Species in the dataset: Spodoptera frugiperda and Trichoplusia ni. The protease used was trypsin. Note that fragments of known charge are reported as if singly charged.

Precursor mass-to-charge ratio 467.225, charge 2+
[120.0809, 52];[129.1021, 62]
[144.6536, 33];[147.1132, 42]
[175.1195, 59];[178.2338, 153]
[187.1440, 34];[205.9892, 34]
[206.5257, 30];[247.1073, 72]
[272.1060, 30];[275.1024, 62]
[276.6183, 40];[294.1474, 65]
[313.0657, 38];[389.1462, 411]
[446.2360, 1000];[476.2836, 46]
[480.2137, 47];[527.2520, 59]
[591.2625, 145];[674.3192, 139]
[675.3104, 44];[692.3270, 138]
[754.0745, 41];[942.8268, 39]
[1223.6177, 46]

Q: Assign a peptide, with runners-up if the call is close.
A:
#1 (pyro)-QYNVPSSR 90%

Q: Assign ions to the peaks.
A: {"y1": 175.12, "a2": 247.11, "b2": 275.10, "b3": 389.15, "y4": 446.24}

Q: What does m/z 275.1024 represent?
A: The m/z 275.1024 peak is b2, meaning the first 2 residues (QY), charge 1+.

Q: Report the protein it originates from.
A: Protein polybromo-1-like isoform X1 (LOC113494716, A0A7E5VKU4, Trichoplusia ni), residues 435 to 442; number of other genes with the same peptide: 1.

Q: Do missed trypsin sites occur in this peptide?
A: It has none.

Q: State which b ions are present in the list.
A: b2 and b3.